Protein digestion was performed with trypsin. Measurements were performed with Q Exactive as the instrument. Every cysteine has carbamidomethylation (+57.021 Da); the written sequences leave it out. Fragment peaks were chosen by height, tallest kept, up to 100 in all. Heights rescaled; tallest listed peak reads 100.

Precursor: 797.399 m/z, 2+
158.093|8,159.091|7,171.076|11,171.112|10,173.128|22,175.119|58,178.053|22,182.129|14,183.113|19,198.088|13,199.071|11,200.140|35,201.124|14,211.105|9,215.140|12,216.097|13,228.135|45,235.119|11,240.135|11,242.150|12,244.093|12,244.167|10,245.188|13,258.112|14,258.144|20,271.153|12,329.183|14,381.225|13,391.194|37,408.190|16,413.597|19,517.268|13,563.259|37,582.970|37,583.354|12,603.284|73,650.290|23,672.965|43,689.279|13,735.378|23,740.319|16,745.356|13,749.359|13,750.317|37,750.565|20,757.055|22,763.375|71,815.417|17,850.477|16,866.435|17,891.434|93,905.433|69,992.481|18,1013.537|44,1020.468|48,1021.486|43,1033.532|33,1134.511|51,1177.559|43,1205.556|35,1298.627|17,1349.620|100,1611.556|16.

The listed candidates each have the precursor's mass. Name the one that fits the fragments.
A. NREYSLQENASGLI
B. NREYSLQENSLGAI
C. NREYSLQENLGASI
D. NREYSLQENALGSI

A, NREYSLQENASGLI.

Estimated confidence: firm
Assignments:
245.188 → y2+ +LI
271.153 → b2+ +NR
563.259 → b4+ +EY
650.290 → b5+ +S
763.375 → b6+ +L
891.434 → b7+ +Q
1020.468 → b8+ +E
1134.511 → b9+ +N
1205.556 → b10+ +A
603.284 → b10++
1349.620 → b12+ +SG
1013.537 → y10-H2O+
1177.559 → y11-NH3+
745.356 → b6-H2O+
735.378 → a6+
992.481 → a8+
198.088 → internal ASG-H2O
216.097 → internal ASG
240.135 → internal SGL-H2O
258.144 → internal SGL
329.183 → internal SLQ